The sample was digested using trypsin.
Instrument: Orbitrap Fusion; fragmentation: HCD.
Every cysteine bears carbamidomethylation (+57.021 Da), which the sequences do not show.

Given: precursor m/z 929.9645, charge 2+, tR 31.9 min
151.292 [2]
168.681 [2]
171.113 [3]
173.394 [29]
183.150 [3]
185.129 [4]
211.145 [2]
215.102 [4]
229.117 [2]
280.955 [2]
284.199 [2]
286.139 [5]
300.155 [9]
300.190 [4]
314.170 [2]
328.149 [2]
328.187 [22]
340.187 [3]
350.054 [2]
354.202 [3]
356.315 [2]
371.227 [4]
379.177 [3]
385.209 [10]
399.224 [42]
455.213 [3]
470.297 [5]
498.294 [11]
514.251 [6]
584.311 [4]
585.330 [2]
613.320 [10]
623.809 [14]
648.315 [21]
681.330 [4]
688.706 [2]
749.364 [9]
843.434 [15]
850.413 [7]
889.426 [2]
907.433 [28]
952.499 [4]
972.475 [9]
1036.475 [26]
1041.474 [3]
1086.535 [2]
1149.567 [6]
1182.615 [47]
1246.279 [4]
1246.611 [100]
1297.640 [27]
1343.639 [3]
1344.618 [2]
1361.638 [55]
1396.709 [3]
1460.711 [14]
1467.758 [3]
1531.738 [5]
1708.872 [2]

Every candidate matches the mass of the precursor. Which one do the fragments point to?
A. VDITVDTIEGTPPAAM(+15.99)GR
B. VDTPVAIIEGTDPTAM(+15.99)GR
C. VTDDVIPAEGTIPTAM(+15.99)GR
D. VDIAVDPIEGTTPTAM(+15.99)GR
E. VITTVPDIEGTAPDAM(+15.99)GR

Best fit: D

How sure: 99%
Interpreted peaks: 379.177 [y3], 648.315 [y6], 749.364 [y7], 850.413 [y8], 907.433 [y9], 1036.475 [y10], 1149.567 [y11], 1246.611 [y12], 623.809 [y12++], 1361.638 [y13], 681.330 [y13++], 1460.711 [y14], 1531.738 [y15], 215.102 [b2], 328.187 [b3], 399.224 [b4], 498.294 [b5], 613.320 [b6], 952.499 [b9], 843.434 [y9-CH4SO], 889.426 [y9-H2O], 972.475 [y10-CH4SO], 1182.615 [y12-CH4SO], 1297.640 [y13-CH4SO], 1343.639 [y13-H2O], 1344.618 [y13-NH3], 1396.709 [y14-CH4SO], 300.190 [a3], 371.227 [a4], 470.297 [a5], 585.330 [a6], 171.113 [int. AV], 183.150 [int. PI-CO], 185.129 [int. IA], 211.145 [int. PI], 229.117 [int. DI], 284.199 [int. IAV], 286.139 [int. AVD], 300.155 [int. DIA], 340.187 [int. PIE], 455.213 [int. DPIE]